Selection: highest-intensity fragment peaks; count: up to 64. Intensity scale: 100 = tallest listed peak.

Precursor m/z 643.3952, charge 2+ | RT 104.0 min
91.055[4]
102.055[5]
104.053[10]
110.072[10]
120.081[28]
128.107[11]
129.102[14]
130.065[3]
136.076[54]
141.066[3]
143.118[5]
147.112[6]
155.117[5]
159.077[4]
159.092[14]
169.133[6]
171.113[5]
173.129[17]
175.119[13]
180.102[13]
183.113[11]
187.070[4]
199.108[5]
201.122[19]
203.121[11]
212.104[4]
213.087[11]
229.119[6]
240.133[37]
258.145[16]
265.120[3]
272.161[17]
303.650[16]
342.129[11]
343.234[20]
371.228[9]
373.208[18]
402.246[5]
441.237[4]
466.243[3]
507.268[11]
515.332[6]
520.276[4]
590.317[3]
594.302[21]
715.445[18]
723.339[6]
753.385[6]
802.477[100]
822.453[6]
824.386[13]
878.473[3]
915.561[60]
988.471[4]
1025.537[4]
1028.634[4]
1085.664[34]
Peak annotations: int TG-H2O at 141.066, int GL-CO at 143.118, int TG at 159.077, int GL at 171.113, a2 at 173.129, y1 at 175.119, b2-H2O at 183.113, b2 at 201.122, b3-H2O at 240.133, b3 at 258.145, int TGL at 272.161, a4 at 343.234, b4 at 371.228, y3 at 402.246, y4 at 515.332, y6 at 715.445, y7 at 802.477, y8 at 915.561, y10 at 1085.664
Sequence: VTGLISSLLNIR (99%)
PTMs: none
Chemical formula: C57H104N16O17
Mass error: -0.5 ppm
Share of listed intensity explained: 52%
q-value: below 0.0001
Species: Streptococcus mutans
Neutral mass: 1284.776 Da
Residues the ladder does not order: V1-T2, S7-L8, N10-I11

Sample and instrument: The sample derives from Streptococcus mutans serotype C. The sample: material: cytoplasmic membrane; medium: Terleckyj defined medium; genotype: sfp deletion. Protein digestion was performed with trypsin. Data acquired on Q Exactive HF.